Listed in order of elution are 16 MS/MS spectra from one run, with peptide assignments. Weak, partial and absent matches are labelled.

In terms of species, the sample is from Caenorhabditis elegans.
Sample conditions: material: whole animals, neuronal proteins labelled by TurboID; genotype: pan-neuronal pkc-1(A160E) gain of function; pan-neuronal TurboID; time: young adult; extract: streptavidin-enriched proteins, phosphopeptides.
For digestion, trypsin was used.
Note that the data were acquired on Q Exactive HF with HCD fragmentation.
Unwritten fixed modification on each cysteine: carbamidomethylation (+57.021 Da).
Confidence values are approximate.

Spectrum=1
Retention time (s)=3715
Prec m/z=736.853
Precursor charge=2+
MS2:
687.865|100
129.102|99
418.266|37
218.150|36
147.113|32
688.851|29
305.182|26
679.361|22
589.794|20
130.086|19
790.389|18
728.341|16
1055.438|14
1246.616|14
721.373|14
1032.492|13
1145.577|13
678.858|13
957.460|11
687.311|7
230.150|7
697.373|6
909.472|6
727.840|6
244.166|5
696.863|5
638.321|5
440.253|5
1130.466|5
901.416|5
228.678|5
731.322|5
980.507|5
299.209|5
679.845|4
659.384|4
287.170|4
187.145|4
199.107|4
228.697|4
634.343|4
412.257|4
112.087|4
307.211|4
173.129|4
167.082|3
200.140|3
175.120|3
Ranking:
  KTLNQS[Phospho]STDLSAK 95%
  KTLNQSS[Phospho]TDLSAK 5%
Localization is not certain.
Theoretical neutral mass: 1471.6920 Da
Precursor neutral mass: 1471.691 Da
Assigned peaks for the first candidate:
| m/z | ion |
|---|---|
| 147.113 | y(1) |
| 218.150 | y(2) |
| 305.182 | y(3) |
| 418.266 | y(4) |
| 634.343 | y(6) |
| 721.373 | y(7) |
| 1130.466 | y(10) |
| 230.150 | b(2) |
| 1055.438 | b(9) |
| 129.102 | y(1)-H2O |
| 130.086 | y(1)-NH3 |
| 200.140 | y(2)-H2O |
| 287.170 | y(3)-H2O |
| 790.389 | y(8)-H3PO4 |
| 1032.492 | y(10)-H3PO4 |
| 1145.577 | y(11)-H3PO4 |
| 440.253 | b(4)-NH3 |
| 957.460 | b(9)-H3PO4 |
| 687.865 | parent-H3PO4²⁺ |
| 728.341 | parent-NH3²⁺ |

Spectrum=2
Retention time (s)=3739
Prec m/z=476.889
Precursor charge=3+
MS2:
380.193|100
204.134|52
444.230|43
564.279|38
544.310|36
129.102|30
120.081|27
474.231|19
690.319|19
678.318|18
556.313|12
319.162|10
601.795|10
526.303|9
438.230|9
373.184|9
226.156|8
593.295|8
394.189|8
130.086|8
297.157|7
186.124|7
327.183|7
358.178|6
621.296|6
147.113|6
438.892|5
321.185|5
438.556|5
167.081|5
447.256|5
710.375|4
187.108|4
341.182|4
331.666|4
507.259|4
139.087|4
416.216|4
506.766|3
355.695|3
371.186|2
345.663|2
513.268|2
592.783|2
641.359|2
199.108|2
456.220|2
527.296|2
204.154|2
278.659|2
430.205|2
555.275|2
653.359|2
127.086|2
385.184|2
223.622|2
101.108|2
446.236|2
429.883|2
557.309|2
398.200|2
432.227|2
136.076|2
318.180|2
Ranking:
  TRDTFS[Phospho]PPKDGK 99%
Theoretical neutral mass: 1427.6446 Da
Precursor neutral mass: 1427.645 Da
Assigned peaks:
| m/z | ion |
|---|---|
| 147.113 | y(1) |
| 204.134 | y(2) |
| 319.162 | y(3) |
| 447.256 | y(4) |
| 544.310 | y(5) |
| 641.359 | y(6) |
| 321.185 | y(6)²⁺ |
| 373.184 | b(3) |
| 474.231 | b(4) |
| 621.296 | b(5) |
| 129.102 | y(1)-H2O |
| 130.086 | y(1)-NH3 |
| 186.124 | y(2)-H2O |
| 187.108 | y(2)-NH3 |
| 526.303 | y(5)-H2O |
| 355.695 | y(7)-H3PO4²⁺ |
| 456.220 | b(4)-H2O |
| 690.319 | b(6)-H3PO4 |
| 345.663 | b(6)-H3PO4²⁺ |
| 394.189 | b(7)-H3PO4²⁺ |
| 506.766 | b(9)-H3PO4²⁺ |
| 564.279 | b(10)-H3PO4²⁺ |
| 592.783 | b(11)-H3PO4²⁺ |
| 446.236 | a(4) |
| 444.230 | parent-H3PO4³⁺ |
| 226.156 | int. PK |
| 341.182 | int. PKD |
| 101.108 | immonium K |
| 120.081 | immonium F |

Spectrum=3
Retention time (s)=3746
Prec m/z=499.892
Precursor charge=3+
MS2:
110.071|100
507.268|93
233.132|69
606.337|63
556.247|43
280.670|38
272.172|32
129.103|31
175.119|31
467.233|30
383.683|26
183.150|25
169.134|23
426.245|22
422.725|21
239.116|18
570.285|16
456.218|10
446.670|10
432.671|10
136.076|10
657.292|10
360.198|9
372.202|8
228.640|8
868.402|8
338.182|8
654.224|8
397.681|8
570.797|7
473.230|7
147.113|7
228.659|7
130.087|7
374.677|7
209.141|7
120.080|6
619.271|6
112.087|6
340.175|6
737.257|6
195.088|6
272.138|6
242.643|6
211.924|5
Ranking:
  RNS[Phospho]TDTHVFANR 80%
  RNST[Phospho]DTHVFANR 15%
Localization is not certain.
Precursor neutral mass: 1496.654 Da
Assigned peaks for the first candidate:
| m/z | ion |
|---|---|
| 175.119 | y(1) |
| 360.198 | y(3) |
| 507.268 | y(4) |
| 606.337 | y(5) |
| 372.202 | y(6)²⁺ |
| 422.725 | y(7)²⁺ |
| 654.224 | b(5) |
| 446.670 | b(7)²⁺ |
| 272.138 | y(2)-NH3 |
| 340.175 | b(3)-H3PO4 |
| 556.247 | b(5)-H3PO4 |
| 657.292 | b(6)-H3PO4 |
| 737.257 | b(6)-H2O |
| 397.681 | b(7)-H3PO4²⁺ |
| 467.233 | parent-H3PO4³⁺ |
| 239.116 | int. TH |
| 338.182 | int. THV |
| 110.071 | immonium H |
| 112.087 | immonium R-NH3 |
| 120.080 | immonium F |

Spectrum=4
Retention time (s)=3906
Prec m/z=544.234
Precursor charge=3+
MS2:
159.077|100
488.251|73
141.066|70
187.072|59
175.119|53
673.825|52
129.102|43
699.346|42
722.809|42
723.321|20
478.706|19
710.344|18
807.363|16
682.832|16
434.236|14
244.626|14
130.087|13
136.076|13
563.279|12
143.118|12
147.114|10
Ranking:
  GESTSRFS[Phospho]PNPSER 60%
  GESTS[Phospho]RFSPNPSER 15%
  GES[Phospho]TSRFSPNPSER 5%
  GEST[Phospho]SRFSPNPSER 5%
Localization is not certain.
Precursor neutral mass: 1629.680 Da
Assigned peaks for the first candidate:
| m/z | ion |
|---|---|
| 175.119 | y(1) |
| 488.251 | y(4) |
| 244.626 | y(4)²⁺ |
| 699.346 | y(6) |
| 722.809 | y(12)²⁺ |
| 187.072 | b(2) |
| 673.825 | y(12)-H3PO4²⁺ |
| 159.077 | a(2) |

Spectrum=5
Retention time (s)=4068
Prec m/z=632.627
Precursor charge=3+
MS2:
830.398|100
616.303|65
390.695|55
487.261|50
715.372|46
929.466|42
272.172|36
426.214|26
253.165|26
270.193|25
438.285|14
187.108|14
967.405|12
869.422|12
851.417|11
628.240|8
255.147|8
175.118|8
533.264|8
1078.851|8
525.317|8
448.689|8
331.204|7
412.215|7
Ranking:
  IRPASS[Phospho]M[Oxidation]GAVDVESQPR 70%
  IRPAS[Phospho]SM[Oxidation]GAVDVESQPR 25%
Localization is not certain.
Precursor neutral mass: 1894.859 Da
Assigned peaks for the first candidate:
| m/z | ion |
|---|---|
| 175.118 | y(1) |
| 272.172 | y(2) |
| 487.261 | y(4) |
| 616.303 | y(5) |
| 715.372 | y(6) |
| 830.398 | y(7) |
| 929.466 | y(8) |
| 270.193 | b(2) |
| 438.285 | b(4) |
| 525.317 | b(5) |
| 448.689 | b(8)²⁺ |
| 967.405 | b(9) |
| 255.147 | y(2)-NH3 |
| 253.165 | b(2)-NH3 |
| 869.422 | b(9)-H3PO4 |

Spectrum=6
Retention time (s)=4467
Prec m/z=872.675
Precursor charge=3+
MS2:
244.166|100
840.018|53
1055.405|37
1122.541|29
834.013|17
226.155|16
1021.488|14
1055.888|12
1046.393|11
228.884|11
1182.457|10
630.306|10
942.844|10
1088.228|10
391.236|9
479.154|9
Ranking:
  [Acetyl]-S[Phospho]DDHHDDEHFHTGDSGAAATFPK 90%
Theoretical neutral mass: 2614.9987 Da
Precursor neutral mass: 2615.003 Da
Assigned peaks:
| m/z | ion |
|---|---|
| 244.166 | y(2) |
| 391.236 | y(3) |
| 1021.488 | y(11) |
| 1122.541 | y(12) |
| 630.306 | y(13)²⁺ |
| 226.155 | y(2)-H2O |
| 479.154 | b(4)-H3PO4 |
| 942.844 | b(17)-H3PO4²⁺ |
| 840.018 | parent-H3PO4³⁺ |

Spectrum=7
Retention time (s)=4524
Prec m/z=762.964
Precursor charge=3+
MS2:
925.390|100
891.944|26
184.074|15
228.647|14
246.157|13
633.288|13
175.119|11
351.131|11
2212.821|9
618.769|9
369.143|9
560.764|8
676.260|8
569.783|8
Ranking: none found
Precursor neutral mass: 2285.870 Da

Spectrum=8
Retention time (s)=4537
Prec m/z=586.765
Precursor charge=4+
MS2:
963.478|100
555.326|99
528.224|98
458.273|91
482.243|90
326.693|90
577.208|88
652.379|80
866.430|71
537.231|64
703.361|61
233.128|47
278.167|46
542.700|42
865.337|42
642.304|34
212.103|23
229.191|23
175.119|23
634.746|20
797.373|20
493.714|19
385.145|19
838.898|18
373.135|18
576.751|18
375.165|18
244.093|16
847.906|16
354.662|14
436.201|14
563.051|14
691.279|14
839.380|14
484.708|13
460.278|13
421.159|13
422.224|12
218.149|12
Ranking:
  GRAHS[Phospho]HDQDSPLPYNEEIAK 98%
Theoretical neutral mass: 2343.0281 Da
Precursor neutral mass: 2343.031 Da
Assigned peaks:
| m/z | ion |
|---|---|
| 218.149 | y(2) |
| 460.278 | y(4) |
| 703.361 | y(6) |
| 866.430 | y(7) |
| 963.478 | y(8) |
| 482.243 | y(8)²⁺ |
| 422.224 | b(4) |
| 421.159 | b(7)²⁺ |
| 542.700 | b(9)²⁺ |
| 634.746 | b(11)²⁺ |
| 691.279 | b(12)²⁺ |
| 436.201 | b(8)-H3PO4²⁺ |
| 493.714 | b(9)-H3PO4²⁺ |
| 537.231 | b(10)-H3PO4²⁺ |
| 577.208 | b(10)-H2O²⁺ |
| 642.304 | b(12)-H3PO4²⁺ |
| 244.093 | int. DQ |
| 373.135 | int. NEE |
| 375.165 | int. PYN |

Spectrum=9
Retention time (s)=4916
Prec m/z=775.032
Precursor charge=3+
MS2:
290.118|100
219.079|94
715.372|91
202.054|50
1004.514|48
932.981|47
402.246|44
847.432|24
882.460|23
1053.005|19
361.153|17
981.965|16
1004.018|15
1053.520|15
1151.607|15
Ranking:
  AM[Oxidation]AATGPVQEEGRIT[Phospho]PTDINR 90%
Theoretical neutral mass: 2322.0675 Da
Precursor neutral mass: 2322.074 Da
Assigned peaks:
| m/z | ion |
|---|---|
| 402.246 | y(3) |
| 715.372 | y(6) |
| 981.965 | y(17)²⁺ |
| 1053.005 | y(19)²⁺ |
| 219.079 | b(2) |
| 290.118 | b(3) |
| 361.153 | b(4) |
| 882.460 | y(16)-H3PO4²⁺ |
| 932.981 | y(17)-H3PO4²⁺ |
| 1004.018 | y(19)-H3PO4²⁺ |

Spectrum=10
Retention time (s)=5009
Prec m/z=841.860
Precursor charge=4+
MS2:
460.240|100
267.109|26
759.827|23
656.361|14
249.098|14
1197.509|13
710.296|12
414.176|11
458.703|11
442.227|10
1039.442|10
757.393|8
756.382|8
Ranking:
  EHFEPEDDHSPVVQTQEYSASES[Phospho]PVPSEK 75%
  EHFEPEDDHSPVVQTQEYSAS[Phospho]ESPVPSEK 15%
  another sequence or form 10%
Localization is not certain.
Precursor neutral mass: 3363.411 Da
Assigned peaks for the first candidate:
| m/z | ion |
|---|---|
| 460.240 | y(4) |
| 656.361 | y(6) |
| 1039.442 | y(9) |
| 1197.509 | y(11) |
| 267.109 | b(2) |
| 414.176 | b(3) |
| 710.296 | b(12)²⁺ |
| 759.827 | b(13)²⁺ |
| 442.227 | y(4)-H2O |
| 249.098 | b(2)-H2O |

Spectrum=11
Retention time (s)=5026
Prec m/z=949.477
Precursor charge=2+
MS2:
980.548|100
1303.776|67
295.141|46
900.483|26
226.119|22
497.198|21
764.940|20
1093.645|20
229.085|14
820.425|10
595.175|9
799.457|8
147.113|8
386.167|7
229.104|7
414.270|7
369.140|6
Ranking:
  SDS[Phospho]PQPLIPSRPEPAVK 95%
  S[Phospho]DSPQPLIPSRPEPAVK 5%
Localization is not certain.
Theoretical neutral mass: 1896.9346 Da
Precursor neutral mass: 1896.939 Da
Assigned peaks for the first candidate:
| m/z | ion |
|---|---|
| 147.113 | y(1) |
| 414.270 | y(4) |
| 980.548 | y(9) |
| 1093.645 | y(10) |
| 1303.776 | y(12) |
| 764.940 | y(14)²⁺ |
| 595.175 | b(5) |
| 799.457 | y(15)-H3PO4²⁺ |
| 369.140 | b(4)-H3PO4 |
| 497.198 | b(5)-H3PO4 |
| 820.425 | b(8)-H3PO4 |
| 900.483 | parent-H3PO4²⁺ |
| 226.119 | int. PQ |

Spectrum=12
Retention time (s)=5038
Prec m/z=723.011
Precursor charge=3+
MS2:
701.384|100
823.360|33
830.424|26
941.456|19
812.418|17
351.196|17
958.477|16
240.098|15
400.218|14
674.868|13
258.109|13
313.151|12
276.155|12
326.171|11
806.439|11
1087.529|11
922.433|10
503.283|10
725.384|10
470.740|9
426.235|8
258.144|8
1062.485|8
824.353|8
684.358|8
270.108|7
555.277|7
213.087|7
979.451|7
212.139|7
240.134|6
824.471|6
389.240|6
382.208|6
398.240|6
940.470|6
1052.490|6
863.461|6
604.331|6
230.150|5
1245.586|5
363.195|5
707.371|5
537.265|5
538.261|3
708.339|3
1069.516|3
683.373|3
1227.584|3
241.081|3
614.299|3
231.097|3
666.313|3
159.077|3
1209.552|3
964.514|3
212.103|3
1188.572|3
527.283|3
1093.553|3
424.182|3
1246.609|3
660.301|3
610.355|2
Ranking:
  KTST[Phospho]PLDVGTEQEPTNLEK 70%
  KTS[Phospho]TPLDVGTEQEPTNLEK 25%
Localization is not certain.
Precursor neutral mass: 2166.011 Da
Assigned peaks for the first candidate:
| m/z | ion |
|---|---|
| 276.155 | y(2) |
| 389.240 | y(3) |
| 503.283 | y(4) |
| 604.331 | y(5) |
| 701.384 | y(6) |
| 351.196 | y(6)²⁺ |
| 830.424 | y(7) |
| 958.477 | y(8) |
| 1087.529 | y(9) |
| 1188.572 | y(10) |
| 1245.586 | y(11) |
| 230.150 | b(2) |
| 708.339 | b(6) |
| 823.360 | b(7) |
| 922.433 | b(8) |
| 979.451 | b(9) |
| 1209.552 | b(11) |
| 258.144 | y(2)-H2O |
| 683.373 | y(6)-H2O |
| 684.358 | y(6)-NH3 |
| 812.418 | y(7)-H2O |
| 940.470 | y(8)-H2O |
| 941.456 | y(8)-NH3 |
| 470.740 | y(8)-H2O²⁺ |
| 1069.516 | y(9)-H2O |
| 1227.584 | y(11)-H2O |
| 614.299 | y(11)-H2O²⁺ |
| 212.139 | b(2)-H2O |
| 400.218 | b(4)-H3PO4 |
| 610.355 | b(6)-H3PO4 |
| 725.384 | b(7)-H3PO4 |
| 363.195 | b(7)-H3PO4²⁺ |
| 1062.485 | b(10)-H2O |
| 660.301 | b(12)-H2O²⁺ |
| 824.353 | b(15)-NH3²⁺ |
| 159.077 | int. GT |
| 213.087 | int. TE-H2O |
| 231.097 | int. TE |
| 240.098 | int. EQ-H2O |
| 258.109 | int. EQ |
| 313.151 | int. PTN |
| 326.171 | int. PLD |
| 426.235 | int. PTNL |
| 555.277 | int. PTNLE |

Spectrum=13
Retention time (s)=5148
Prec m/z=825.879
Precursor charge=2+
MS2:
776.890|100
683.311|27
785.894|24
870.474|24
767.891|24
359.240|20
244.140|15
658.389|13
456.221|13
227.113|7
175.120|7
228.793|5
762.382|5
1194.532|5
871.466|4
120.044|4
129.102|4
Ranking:
  SRPDASS[Phospho]PDLADLAR 85%
  SRPDAS[Phospho]SPDLADLAR 5%
Localization is not certain.
Theoretical neutral mass: 1649.7410 Da
Precursor neutral mass: 1649.743 Da
Assigned peaks for the first candidate:
| m/z | ion |
|---|---|
| 175.120 | y(1) |
| 359.240 | y(3) |
| 658.389 | y(6) |
| 870.474 | y(8) |
| 244.140 | b(2) |
| 456.221 | b(4) |
| 227.113 | b(2)-NH3 |
| 683.311 | b(7)-H3PO4 |
| 1194.532 | b(12)-H3PO4 |
| 776.890 | parent-H3PO4²⁺ |

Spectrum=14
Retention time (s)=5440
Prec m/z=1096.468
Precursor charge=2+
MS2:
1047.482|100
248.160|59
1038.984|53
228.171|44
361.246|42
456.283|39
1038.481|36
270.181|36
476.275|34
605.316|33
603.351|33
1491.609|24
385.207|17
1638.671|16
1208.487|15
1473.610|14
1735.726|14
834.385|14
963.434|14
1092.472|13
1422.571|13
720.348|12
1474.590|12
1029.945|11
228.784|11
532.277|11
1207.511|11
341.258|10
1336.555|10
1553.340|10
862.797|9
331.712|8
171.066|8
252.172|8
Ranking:
  VKLDFS[Phospho]SQDEENDEDLTK 75%
  VKLDFSS[Phospho]QDEENDEDLTK 20%
Localization is not certain.
Precursor neutral mass: 2190.921 Da
Assigned peaks for the first candidate:
| m/z | ion |
|---|---|
| 248.160 | y(2) |
| 361.246 | y(3) |
| 476.275 | y(4) |
| 605.316 | y(5) |
| 720.348 | y(6) |
| 834.385 | y(7) |
| 963.434 | y(8) |
| 1092.472 | y(9) |
| 1207.511 | y(10) |
| 1422.571 | y(12) |
| 228.171 | b(2) |
| 341.258 | b(3) |
| 456.283 | b(4) |
| 603.351 | b(5) |
| 1491.609 | y(13)-H3PO4 |
| 1638.671 | y(14)-H3PO4 |
| 1047.482 | parent-H3PO4²⁺ |

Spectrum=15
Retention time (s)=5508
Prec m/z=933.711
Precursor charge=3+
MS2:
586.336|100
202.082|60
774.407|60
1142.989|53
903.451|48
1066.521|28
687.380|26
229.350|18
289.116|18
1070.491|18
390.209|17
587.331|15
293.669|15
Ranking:
  SNSQGAFSFDHGSDS[Phospho]EYESTPVSQR 30%
  SNSQGAFS[Phospho]FDHGSDSEYESTPVSQR 30%
  SNSQGAFSFDHGS[Phospho]DSEYESTPVSQR 30%
Localization is not certain.
Precursor neutral mass: 2798.111 Da
Assigned peaks for the first candidate:
| m/z | ion |
|---|---|
| 390.209 | y(3) |
| 586.336 | y(5) |
| 293.669 | y(5)²⁺ |
| 687.380 | y(6) |
| 774.407 | y(7) |
| 903.451 | y(8) |
| 1066.521 | y(9) |
| 202.082 | b(2) |
| 289.116 | b(3) |
| 1142.989 | y(21)-H3PO4²⁺ |

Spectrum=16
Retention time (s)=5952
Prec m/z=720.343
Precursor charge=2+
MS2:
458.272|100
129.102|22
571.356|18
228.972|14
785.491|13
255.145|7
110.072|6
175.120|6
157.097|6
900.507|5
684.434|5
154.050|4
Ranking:
  GVSS[Phospho]EDTLIPSVR 50%
  GVS[Phospho]SEDTLIPSVR 45%
Localization is not certain.
Precursor neutral mass: 1438.671 Da
Assigned peaks for the first candidate:
| m/z | ion |
|---|---|
| 175.120 | y(1) |
| 458.272 | y(4) |
| 571.356 | y(5) |
| 684.434 | y(6) |
| 785.491 | y(7) |
| 900.507 | y(8) |
| 157.097 | b(2) |
| 129.102 | a(2) |